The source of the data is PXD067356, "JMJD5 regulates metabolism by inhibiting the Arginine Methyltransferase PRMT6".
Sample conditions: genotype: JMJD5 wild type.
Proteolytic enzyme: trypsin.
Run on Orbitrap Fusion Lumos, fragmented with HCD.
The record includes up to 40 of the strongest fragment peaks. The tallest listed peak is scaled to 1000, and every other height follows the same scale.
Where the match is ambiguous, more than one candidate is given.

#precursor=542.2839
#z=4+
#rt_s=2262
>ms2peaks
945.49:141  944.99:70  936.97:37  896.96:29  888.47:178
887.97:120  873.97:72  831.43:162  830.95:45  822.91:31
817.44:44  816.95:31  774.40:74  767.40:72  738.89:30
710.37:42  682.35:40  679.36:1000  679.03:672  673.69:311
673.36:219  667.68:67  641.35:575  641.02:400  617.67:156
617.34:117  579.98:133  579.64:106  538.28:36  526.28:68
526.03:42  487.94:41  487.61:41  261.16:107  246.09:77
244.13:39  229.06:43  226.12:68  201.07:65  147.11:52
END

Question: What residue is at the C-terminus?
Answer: It is lysine (K).

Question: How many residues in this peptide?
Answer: The peptide has 18 residues.

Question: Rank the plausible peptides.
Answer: MNALFEGRRIEFAEQINK 99%

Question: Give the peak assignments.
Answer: [(147.11, "y1"), (229.06, "b2-NH3"), (244.13, "y2-NH3"), (246.09, "b2"), (261.16, "y2"), (487.61, "y12^3"), (487.94, "y12^3 iso1"), (538.28, "b9^2"), (579.64, "y14^3"), (579.98, "y14^3 iso1"), (617.34, "y15^3"), (617.67, "y15^3 iso1"), (641.02, "y16^3"), (641.35, "y16^3 iso1"), (679.03, "y17^3"), (679.36, "y17^3 iso1")]